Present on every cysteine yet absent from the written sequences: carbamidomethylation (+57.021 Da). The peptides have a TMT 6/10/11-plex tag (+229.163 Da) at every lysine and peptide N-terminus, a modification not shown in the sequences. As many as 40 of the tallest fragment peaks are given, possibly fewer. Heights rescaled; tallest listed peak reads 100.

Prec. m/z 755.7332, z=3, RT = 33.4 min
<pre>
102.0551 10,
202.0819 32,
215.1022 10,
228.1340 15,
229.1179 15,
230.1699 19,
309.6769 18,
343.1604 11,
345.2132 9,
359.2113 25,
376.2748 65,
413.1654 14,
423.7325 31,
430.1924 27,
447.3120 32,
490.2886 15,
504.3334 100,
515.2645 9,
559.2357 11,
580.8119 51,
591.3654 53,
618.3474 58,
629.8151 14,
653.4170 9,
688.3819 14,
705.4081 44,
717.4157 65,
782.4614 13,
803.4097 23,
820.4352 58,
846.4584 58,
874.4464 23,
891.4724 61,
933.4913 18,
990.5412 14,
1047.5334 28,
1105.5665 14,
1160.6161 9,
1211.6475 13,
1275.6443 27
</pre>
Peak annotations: [(376.2748, "y1"), (447.3120, "y2"), (504.3334, "y3"), (591.3654, "y4"), (705.4081, "y5"), (820.4352, "y6"), (891.4724, "y7"), (990.5412, "y8"), (1105.5665, "y9"), (490.2886, "b2"), (618.3474, "b3"), (717.4157, "b4"), (846.4584, "b5"), (933.4913, "b6"), (1047.5334, "b7"), (1160.6161, "b8"), (1275.6443, "b9"), (688.3819, "y5-NH3"), (803.4097, "y6-NH3"), (874.4464, "y7-NH3"), (653.4170, "b4-CH4SO"), (782.4614, "b5-CH4SO"), (1211.6475, "b9-CH4SO"), (202.0819, "int SN"), (215.1022, "int DV"), (228.1340, "int QV"), (229.1179, "int VE"), (343.1604, "int NLD"), (430.1924, "int VESN"), (102.0551, "E immonium"), (230.1699, "tag ion")]
Shortlist: {"M[Oxidation]IQVESNLDVADNSGAK": "99%"}
PTMs: oxidation on M1
Molecular formula: C89[13C]8H163N23[15N]2O34S
Backbone bonds with an ion: 15 of 16
Measured neutral mass: 2264.178 Da
Order not fixed by the main ion series: M1-I2

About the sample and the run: The specimen is from Oceanidesulfovibrio marinus. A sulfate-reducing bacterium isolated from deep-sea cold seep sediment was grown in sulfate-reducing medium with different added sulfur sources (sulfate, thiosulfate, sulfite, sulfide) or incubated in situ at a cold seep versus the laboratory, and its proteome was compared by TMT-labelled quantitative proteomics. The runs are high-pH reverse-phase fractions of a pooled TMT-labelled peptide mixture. Conditions of this sample: run type: fraction series; strain: CS1; material: cells. For digestion, trypsin was used. Run on Q Exactive Plus, fragmented with HCD.